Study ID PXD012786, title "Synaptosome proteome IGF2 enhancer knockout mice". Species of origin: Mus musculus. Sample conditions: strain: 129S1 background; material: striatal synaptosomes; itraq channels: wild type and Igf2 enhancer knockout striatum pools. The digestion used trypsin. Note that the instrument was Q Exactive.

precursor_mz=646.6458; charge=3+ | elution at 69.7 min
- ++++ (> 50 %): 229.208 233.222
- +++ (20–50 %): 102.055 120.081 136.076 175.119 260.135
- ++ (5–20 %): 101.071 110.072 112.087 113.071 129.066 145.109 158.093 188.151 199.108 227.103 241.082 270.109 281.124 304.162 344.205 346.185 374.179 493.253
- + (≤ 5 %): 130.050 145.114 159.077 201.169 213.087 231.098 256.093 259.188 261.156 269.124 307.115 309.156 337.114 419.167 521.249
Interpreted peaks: no ion series assigned
Assignment: unidentified